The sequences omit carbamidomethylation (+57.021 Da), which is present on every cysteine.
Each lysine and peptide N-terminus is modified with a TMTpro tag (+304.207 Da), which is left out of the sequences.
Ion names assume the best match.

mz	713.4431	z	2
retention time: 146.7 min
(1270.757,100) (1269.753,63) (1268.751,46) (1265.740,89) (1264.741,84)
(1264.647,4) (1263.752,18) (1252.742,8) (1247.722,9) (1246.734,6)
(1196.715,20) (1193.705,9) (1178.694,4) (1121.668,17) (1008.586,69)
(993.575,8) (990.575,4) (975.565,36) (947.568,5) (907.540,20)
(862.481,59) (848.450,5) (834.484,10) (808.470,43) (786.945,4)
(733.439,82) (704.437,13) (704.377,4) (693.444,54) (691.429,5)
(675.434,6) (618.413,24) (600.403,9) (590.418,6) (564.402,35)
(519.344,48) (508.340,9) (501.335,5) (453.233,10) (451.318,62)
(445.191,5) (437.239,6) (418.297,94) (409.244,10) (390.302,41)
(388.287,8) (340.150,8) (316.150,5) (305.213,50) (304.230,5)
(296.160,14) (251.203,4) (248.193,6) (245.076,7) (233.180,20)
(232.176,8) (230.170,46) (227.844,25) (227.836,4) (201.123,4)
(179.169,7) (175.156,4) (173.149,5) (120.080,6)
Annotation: 451.318 [y1 +K]; 564.402 [y2 +L]; 693.444 [y3 +E]; 808.470 [y4 +D]; 907.540 [y5 +V]; 1008.586 [y6 +T]; 418.297 [b1 +L]; 519.344 [b2 +T]; 618.413 [b3 +V]; 733.439 [b4 +D]; 862.481 [b5 +E]; 975.565 [b6 +L]; 675.434 [y3-H2O]; 990.575 [y6-H2O]; 501.335 [b2-H2O]; 600.403 [b3-H2O]; 390.302 [a1]; 590.418 [a3]; 834.484 [a5]; 947.568 [a6]; 704.437 [prec-H2O++]; 201.123 [TV internal]; 245.076 [DE internal]; 316.150 [TVD internal]; 445.191 [TVDE internal]; 305.213 [intact tag]
Match: LTVDELK [weak] / ITVDELK [weak]
The sequence fits with Ile and with Leu.
Neutral mass: 1424.872 Da

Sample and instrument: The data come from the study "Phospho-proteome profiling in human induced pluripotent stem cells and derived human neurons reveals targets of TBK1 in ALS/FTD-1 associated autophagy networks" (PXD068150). The analysed material came from Homo sapiens. The sample: method: TMTpro 18-plex, Orbitrap HCD MS2. The proteins were cleaved with trypsin. Spectra were acquired by HCD fragmentation.